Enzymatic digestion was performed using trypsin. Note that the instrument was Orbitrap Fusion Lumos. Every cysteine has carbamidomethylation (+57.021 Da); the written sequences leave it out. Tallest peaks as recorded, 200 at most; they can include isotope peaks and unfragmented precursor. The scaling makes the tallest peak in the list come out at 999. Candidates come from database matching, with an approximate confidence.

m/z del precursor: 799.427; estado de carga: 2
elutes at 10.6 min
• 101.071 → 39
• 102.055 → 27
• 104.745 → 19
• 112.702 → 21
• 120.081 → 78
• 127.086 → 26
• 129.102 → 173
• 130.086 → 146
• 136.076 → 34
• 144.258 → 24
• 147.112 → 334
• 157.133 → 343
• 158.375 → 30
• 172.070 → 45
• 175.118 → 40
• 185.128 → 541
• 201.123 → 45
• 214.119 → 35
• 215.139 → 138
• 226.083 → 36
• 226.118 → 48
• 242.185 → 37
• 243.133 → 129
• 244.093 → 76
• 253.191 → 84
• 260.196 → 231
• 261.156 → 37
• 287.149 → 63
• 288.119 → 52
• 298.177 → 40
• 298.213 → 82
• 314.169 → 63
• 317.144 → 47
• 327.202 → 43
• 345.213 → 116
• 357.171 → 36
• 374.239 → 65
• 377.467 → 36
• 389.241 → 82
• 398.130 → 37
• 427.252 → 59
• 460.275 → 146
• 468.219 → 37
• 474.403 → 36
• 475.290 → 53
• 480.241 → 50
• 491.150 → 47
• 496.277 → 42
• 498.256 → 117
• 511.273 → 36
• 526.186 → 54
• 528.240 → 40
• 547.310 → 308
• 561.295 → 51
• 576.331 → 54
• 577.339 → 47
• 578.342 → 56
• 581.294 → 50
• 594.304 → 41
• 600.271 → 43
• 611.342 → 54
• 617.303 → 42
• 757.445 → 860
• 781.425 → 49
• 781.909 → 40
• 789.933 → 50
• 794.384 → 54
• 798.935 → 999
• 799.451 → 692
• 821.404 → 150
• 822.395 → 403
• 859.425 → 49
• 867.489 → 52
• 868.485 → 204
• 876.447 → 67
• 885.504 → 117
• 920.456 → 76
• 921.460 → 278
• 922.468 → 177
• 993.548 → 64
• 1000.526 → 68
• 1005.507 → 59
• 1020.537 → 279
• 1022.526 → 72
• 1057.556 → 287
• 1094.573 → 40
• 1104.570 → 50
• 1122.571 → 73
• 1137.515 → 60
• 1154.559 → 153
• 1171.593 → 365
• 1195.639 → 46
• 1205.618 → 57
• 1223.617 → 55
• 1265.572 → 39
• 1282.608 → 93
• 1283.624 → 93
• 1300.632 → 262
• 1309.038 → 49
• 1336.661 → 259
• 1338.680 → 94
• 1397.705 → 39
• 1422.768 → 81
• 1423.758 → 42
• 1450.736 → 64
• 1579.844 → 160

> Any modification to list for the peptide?
No, nothing to report.

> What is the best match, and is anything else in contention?
* IAIENGDQPLSAELK, 99%

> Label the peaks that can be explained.
  147.11 y1
  260.20 y2
  389.24 y3
  460.28 y4
  547.31 y5
  757.45 y7
  885.50 y8
  1000.53 y9
  1057.56 y10
  1171.59 y11
  1300.63 y12
  185.13 b2
  298.21 b3
  427.25 b4
  129.10 y1-H2O
  130.09 y1-NH3
  242.19 y2-H2O
  867.49 y8-H2O
  868.49 y8-NH3
  1154.56 y11-NH3
  1282.61 y12-H2O
  1283.62 y12-NH3
  581.29 b6-NH3
  920.46 b9-H2O
  157.13 a2
  172.07 internal NG
  201.12 internal LS
  215.14 internal IE-CO
  226.08 internal EN-H2O
  226.12 internal QP
  243.13 internal IE
  244.09 internal EN
  288.12 internal SAE
  298.18 internal PLS
  314.17 internal AIE
  498.26 internal PLSAE
  611.34 internal PLSAEL
  101.07 imm(Q)
  102.06 imm(E)

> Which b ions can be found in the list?
b2, b3 and b4.

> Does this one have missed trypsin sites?
None were missed.

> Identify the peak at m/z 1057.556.
m/z 1057.556 is assigned as y10, that is, the last 10 residues (GDQPLSAELK), charge 1+.